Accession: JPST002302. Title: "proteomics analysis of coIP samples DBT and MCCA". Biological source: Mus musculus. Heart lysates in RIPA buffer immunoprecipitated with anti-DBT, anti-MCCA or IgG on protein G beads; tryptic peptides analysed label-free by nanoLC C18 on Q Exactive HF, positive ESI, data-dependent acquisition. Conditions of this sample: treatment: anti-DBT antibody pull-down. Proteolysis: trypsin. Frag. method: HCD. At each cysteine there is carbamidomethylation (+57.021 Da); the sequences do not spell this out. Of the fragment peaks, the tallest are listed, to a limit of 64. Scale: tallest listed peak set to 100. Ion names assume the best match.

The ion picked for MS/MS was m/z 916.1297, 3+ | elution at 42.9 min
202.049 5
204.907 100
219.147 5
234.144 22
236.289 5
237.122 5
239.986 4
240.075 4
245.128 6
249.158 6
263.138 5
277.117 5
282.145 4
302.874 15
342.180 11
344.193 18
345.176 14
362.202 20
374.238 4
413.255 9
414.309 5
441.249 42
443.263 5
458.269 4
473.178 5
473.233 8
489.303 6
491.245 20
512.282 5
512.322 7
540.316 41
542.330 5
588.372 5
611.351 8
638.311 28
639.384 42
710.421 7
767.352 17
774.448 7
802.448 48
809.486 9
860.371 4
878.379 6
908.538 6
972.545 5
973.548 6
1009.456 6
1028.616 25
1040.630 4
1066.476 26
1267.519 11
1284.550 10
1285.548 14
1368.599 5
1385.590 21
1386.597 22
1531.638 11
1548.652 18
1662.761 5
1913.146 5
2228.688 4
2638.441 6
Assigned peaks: y2 (234.144), y3 (362.202), y4 (491.245), y5 (638.311), y6 (767.352), y8 (1009.456), y9 (1066.476), y10 (1284.550), y11 (1385.590), y12 (1548.652), b5 (512.282), b6 (611.351), b7 (710.421), b8 (809.486), b9 (972.545), y3-H2O (344.193), y3-NH3 (345.176), y4-H2O (473.233), y4-H2O 2+ (237.122), y7-NH3 (878.379), y10-NH3 (1267.519), y12-NH3 (1531.638), internal PPF (342.180), internal PPFV (441.249), internal PFVV (443.263), internal VYLI (489.303), internal PPFVV (540.316), internal PFVVV (542.330), internal PPFVVV (639.384), y10 isotope (1285.548), y11 isotope (1386.597)
Likeliest peptide: VAPPFVVVYLIYTW(diox)GNQEFEQSK, 90%
Calculated mass: 2745.3690 Da
Bonds covered: 15 of 22
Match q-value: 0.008
Protein's organism: Mus musculus